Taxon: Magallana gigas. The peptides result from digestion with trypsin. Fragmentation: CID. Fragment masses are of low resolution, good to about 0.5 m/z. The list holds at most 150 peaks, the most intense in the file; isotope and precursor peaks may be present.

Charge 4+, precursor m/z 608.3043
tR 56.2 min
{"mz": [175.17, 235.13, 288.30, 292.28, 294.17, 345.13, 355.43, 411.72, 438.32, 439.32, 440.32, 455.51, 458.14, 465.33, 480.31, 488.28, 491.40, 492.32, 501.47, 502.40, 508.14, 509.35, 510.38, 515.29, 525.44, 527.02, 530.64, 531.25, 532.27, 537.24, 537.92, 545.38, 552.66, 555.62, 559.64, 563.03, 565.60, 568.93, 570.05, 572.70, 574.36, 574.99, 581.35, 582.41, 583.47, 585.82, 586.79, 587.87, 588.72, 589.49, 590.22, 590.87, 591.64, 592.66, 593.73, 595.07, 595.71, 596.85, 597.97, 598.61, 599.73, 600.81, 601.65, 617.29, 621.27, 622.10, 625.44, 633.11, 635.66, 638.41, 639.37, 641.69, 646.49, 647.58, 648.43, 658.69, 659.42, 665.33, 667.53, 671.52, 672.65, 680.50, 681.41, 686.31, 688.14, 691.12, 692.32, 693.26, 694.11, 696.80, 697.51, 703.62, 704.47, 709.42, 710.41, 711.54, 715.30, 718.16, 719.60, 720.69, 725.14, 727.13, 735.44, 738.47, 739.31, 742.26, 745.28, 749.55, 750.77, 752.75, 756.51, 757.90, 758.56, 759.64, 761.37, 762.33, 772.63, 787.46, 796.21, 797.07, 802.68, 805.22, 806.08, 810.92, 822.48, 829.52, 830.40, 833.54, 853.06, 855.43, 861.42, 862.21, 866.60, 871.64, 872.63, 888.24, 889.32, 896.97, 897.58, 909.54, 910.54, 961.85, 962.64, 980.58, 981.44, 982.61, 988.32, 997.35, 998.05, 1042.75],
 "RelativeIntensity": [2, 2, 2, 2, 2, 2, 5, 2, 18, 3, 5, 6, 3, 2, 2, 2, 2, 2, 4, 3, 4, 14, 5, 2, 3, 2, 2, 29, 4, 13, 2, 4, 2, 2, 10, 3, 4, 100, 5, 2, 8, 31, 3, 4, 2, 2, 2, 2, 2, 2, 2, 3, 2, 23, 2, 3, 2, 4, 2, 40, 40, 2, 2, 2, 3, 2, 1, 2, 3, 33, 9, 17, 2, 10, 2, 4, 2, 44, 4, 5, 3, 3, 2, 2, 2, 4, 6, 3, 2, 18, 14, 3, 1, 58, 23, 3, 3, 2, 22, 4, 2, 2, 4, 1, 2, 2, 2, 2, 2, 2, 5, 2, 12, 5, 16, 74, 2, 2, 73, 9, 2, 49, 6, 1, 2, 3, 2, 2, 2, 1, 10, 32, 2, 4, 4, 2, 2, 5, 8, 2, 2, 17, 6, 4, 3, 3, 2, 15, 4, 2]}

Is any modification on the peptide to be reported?
Yes. The peptide carries the following: oxidation on M7.

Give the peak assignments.
438.32,y3
638.41,y5
709.42,y6
822.48,y7
647.58,b12 2+
696.80,b13 2+
761.37,b14 2+
805.22,b15 2+
537.24,b15 3+
861.42,b16 2+
574.99,b16 3+
598.61,b17 3+
961.85,b18 2+
641.69,b18 3+
997.35,b19 2+
665.33,b19 3+
719.60,b20 3+
762.33,b21 3+
796.21,b15-H2O 2+
639.37,y5 M+1
710.41,y6 M+1

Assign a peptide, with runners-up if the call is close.
KGPGVSM(ox)TKDEFVESLAEAYQK [99%]

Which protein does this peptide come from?
EF-hand domain-containing protein (A0A8W8IHX0), residues 104 to 125; number of other genes with the same peptide: 3.

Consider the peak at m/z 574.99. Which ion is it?
At m/z 574.99: b16 3+, corresponding to the first 16 residues (KGPGVSMTKDEFVESL), charge 3+.

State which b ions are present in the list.
b12, b13, b14, b15, b16, b17, b18, b19, b20 and b21.

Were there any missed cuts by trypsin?
The peptide has 2, after K1 and K9.